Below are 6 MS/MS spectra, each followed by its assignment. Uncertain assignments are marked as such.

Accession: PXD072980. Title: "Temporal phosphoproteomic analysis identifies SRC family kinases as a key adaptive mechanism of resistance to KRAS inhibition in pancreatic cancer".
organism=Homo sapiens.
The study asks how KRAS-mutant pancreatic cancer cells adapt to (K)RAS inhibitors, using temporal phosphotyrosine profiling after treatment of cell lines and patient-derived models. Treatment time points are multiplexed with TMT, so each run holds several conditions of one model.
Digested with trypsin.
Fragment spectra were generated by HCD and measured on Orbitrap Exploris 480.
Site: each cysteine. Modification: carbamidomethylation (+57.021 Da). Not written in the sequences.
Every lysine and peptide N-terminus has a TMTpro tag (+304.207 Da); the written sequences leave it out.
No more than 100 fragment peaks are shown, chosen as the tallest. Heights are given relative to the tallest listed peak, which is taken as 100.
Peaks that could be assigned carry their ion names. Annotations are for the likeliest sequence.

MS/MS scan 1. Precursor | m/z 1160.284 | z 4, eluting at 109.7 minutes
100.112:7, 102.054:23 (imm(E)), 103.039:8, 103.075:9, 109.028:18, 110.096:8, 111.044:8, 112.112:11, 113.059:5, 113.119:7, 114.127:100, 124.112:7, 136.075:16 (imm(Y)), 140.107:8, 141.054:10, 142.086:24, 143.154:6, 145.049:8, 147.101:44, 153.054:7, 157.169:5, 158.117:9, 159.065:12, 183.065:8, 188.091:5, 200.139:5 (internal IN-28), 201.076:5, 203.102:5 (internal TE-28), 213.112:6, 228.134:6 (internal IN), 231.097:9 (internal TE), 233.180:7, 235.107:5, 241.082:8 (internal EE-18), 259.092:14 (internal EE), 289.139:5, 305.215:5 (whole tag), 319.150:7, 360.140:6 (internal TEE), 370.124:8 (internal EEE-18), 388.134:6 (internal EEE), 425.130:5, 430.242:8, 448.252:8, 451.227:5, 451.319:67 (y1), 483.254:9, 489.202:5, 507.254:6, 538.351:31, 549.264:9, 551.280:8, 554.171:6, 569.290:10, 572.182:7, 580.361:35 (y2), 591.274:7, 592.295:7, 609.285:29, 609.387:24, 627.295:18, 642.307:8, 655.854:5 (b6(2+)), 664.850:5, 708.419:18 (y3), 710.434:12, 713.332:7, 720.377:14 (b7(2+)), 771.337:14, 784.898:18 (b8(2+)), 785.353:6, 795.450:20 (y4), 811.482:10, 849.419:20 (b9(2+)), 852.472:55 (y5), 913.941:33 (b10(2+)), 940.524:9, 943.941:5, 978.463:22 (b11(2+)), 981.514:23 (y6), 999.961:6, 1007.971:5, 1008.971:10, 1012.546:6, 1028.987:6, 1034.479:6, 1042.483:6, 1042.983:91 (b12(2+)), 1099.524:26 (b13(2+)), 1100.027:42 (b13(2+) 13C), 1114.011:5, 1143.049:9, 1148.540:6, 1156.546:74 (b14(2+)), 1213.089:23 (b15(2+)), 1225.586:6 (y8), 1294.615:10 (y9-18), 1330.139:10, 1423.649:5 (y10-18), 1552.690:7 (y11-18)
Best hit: GEKEEEEEEEEEINIY[+79.9663]AVTEEESDEEGSQEK, probability 40%; GEKEEEEEEEEEINIYAVTEEES[+79.9663]DEEGSQEK, probability 40%; GEKEEEEEEEEEINIYAVT[+79.9663]EEESDEEGSQEK, probability 15%
Observed mass: 4637.107 Da

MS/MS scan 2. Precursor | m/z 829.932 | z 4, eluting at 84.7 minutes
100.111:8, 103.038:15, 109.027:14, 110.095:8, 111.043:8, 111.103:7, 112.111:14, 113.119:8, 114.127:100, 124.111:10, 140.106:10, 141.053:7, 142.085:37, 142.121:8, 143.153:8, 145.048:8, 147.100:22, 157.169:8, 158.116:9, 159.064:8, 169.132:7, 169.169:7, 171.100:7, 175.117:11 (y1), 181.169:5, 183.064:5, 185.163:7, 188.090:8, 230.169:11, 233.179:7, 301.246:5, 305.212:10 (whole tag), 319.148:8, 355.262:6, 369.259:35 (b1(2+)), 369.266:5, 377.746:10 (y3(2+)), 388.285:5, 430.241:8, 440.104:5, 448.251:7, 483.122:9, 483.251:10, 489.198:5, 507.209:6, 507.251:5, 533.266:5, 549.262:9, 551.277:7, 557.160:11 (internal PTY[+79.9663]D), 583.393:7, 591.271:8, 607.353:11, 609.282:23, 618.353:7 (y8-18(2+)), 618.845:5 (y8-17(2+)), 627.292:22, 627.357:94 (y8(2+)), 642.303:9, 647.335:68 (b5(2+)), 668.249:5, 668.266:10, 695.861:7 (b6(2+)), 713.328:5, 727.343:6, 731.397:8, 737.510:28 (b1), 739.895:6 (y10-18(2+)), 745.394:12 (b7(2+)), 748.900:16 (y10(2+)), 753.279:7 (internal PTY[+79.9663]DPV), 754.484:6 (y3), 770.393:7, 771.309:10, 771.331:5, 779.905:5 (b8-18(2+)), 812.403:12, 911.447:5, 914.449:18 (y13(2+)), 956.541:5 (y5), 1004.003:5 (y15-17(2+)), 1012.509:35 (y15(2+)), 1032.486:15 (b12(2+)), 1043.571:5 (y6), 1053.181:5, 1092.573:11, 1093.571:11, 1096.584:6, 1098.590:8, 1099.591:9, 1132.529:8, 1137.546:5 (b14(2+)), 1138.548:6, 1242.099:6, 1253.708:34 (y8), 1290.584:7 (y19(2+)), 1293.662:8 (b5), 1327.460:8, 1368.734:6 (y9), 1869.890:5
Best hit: KPTY[+79.9663]DPVSEDQDPLSSDFKR, probability 99%
Observed mass: 3315.699 Da

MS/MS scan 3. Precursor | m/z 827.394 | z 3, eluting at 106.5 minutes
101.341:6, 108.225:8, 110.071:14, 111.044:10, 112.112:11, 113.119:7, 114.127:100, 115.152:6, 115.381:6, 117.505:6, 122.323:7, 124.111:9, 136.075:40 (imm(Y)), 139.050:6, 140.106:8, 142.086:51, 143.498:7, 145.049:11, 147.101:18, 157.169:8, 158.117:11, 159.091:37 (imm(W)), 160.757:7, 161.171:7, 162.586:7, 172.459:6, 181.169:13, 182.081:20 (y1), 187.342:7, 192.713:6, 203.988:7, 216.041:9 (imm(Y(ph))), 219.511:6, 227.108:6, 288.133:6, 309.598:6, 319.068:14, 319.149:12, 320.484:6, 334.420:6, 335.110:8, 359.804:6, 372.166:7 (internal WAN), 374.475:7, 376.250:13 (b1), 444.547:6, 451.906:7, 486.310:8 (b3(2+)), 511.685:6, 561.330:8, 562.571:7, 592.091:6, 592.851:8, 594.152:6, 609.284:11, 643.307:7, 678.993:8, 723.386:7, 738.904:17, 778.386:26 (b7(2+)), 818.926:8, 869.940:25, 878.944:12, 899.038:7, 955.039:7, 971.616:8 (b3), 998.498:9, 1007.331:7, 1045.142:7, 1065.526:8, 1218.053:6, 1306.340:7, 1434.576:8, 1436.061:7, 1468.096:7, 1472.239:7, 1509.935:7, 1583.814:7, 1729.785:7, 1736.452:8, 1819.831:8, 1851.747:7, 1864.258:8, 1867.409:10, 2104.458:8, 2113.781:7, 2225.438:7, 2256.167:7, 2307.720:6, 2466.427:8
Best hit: AKYPDY[+79.9663]EVTWANDGY, probability 85%
Observed mass: 2479.160 Da

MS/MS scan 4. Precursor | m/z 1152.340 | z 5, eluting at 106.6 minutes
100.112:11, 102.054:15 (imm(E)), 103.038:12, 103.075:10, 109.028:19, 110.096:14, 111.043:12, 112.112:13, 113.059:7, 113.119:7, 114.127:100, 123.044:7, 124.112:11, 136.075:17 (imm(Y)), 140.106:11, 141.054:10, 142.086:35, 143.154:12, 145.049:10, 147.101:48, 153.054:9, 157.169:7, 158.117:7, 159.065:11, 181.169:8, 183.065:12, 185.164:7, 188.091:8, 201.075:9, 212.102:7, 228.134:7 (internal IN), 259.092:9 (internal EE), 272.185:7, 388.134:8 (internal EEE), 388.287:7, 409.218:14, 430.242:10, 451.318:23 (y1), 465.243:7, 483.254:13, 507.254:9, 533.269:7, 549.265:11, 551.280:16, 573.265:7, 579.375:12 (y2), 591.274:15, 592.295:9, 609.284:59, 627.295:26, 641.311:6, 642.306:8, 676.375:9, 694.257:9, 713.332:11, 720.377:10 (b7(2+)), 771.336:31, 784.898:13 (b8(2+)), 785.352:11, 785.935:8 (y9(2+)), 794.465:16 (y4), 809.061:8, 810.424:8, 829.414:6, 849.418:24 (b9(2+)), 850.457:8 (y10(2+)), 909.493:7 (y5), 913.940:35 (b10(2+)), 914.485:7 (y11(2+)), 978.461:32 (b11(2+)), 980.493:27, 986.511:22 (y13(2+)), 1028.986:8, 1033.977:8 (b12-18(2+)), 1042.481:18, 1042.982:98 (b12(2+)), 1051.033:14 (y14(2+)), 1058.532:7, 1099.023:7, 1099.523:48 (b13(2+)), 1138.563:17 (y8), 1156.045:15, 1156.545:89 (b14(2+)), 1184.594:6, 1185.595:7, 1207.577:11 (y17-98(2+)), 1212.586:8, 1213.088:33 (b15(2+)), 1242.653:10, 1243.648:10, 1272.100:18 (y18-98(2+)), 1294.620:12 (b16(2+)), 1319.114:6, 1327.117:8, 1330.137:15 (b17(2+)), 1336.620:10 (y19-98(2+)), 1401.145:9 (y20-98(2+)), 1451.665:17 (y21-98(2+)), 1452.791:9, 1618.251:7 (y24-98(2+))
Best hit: GEKEEEEEEEEEINIYAVTEEES[+79.9663]DEEGSQEKGGDDSQQK, probability 95%
Observed mass: 5756.664 Da

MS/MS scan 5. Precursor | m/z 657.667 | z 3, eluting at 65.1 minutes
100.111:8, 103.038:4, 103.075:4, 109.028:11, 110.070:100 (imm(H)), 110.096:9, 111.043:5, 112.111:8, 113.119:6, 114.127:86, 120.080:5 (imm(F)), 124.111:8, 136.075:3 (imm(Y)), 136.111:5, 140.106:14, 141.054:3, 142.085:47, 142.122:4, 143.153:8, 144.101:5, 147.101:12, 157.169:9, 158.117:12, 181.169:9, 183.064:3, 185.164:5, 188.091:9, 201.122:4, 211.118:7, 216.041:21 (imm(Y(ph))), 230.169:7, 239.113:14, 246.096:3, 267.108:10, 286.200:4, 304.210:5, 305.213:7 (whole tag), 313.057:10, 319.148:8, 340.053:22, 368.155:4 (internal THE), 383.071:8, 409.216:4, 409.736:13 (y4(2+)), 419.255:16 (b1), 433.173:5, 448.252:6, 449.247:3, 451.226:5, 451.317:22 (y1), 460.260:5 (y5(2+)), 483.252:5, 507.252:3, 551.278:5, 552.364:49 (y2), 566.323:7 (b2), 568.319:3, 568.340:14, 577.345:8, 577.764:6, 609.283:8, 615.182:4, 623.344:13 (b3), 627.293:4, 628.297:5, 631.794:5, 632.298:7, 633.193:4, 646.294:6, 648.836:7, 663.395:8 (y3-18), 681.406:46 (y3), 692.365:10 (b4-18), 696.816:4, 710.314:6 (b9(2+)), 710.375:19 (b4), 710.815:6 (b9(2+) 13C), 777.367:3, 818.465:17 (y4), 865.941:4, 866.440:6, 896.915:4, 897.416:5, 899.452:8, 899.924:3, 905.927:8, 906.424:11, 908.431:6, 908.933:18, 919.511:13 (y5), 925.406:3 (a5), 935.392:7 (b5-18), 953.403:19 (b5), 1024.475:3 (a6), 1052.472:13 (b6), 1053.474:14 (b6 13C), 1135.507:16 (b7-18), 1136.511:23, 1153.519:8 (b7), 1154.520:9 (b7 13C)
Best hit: NFGSY[+79.9663]VTHETK, probability 99%
Observed mass: 1969.979 Da

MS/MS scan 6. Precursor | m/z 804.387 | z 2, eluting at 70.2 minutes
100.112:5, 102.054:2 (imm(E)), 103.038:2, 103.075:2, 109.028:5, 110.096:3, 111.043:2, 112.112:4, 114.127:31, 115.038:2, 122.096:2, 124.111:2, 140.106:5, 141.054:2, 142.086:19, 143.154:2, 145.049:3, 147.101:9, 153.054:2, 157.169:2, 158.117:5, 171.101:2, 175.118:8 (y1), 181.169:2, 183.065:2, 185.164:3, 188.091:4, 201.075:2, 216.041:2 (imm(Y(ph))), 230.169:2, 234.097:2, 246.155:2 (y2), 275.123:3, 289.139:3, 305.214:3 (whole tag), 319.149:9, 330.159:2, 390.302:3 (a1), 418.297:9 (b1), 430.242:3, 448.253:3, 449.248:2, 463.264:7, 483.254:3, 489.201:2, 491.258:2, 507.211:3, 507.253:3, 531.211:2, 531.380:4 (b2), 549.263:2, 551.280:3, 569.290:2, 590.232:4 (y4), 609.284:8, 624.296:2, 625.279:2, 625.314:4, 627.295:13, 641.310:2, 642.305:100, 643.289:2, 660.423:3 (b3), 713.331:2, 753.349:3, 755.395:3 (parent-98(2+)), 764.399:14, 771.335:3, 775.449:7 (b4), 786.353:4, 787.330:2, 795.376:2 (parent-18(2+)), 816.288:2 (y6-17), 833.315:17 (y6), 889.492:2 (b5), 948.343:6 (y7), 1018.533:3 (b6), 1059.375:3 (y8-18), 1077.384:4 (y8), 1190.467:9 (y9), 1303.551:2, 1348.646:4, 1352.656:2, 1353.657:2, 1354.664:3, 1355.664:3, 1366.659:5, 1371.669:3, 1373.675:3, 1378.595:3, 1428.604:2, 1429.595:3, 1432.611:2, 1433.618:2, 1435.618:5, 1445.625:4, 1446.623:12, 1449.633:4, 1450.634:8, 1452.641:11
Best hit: LIEDNEY[+79.9663]TAR, probability 99%
Observed mass: 1606.759 Da